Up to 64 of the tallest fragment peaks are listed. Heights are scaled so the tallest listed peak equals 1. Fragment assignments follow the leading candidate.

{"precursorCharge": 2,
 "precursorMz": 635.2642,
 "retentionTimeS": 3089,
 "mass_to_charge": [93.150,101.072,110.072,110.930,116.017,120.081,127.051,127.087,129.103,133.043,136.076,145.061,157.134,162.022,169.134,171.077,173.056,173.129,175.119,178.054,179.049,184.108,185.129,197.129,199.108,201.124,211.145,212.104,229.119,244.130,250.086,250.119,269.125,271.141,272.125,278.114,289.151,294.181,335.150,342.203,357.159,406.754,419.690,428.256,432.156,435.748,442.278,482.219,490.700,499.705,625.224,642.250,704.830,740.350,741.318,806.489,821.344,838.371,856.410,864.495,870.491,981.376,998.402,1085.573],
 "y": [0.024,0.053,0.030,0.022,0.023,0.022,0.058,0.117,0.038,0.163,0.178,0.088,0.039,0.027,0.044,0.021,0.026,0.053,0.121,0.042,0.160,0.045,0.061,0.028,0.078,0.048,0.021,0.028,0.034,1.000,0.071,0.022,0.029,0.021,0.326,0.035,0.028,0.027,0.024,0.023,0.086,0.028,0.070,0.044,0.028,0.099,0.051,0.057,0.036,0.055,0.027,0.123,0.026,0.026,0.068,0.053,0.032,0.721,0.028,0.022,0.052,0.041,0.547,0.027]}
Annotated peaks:
| m/z | ion |
|---|---|
| 175.12 | y1 |
| 335.15 | y2 |
| 482.22 | y3 |
| 642.25 | y4 |
| 741.32 | y5 |
| 838.37 | y6 |
| 419.69 | y6++ |
| 998.40 | y7 |
| 499.71 | y7++ |
| 173.06 | b1 |
| 272.13 | b2 |
| 432.16 | b3 |
| 625.22 | y4-NH3 |
| 821.34 | y6-NH3 |
| 981.38 | y7-NH3 |
| 145.06 | a1 |
| 244.13 | a2 |
| 169.13 | internal-PV-CO |
| 197.13 | internal-PV |
| 357.16 | internal-VC(cam)P |
| 120.08 | imm(F) |
| 133.04 | imm(C(cam)) |
Best hit: (cam)-DVC(cam)PVC(cam)FC(cam)R (confidence 55%) / D(cam)VC(cam)PVC(cam)FC(cam)R (confidence 30%)
Protein's organism: Methanococcus maripaludis
Neutral mass: 1268.514 Da

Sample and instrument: Sample: Methanococcus maripaludis. The study asks which genes and proteins of the methanogenic archaeon Methanococcus maripaludis respond to selenium supply. Five replicate cultures grown with selenite (culture 0) were serially passaged eight times in selenium-free medium (cultures 1 to 8), and the proteome and transcriptome of selenium-adequate and selenium-depleted cells were compared. Selenium sources and putative transporter mutants were further tested with a reporter strain. Sample details: strain: JJ (DSM 2067); genome: CP026606; material: cells; medium: McSe medium. The peptides come from proteins digested with trypsin. Acquisition details: instrument Q Exactive, fragmentation HCD.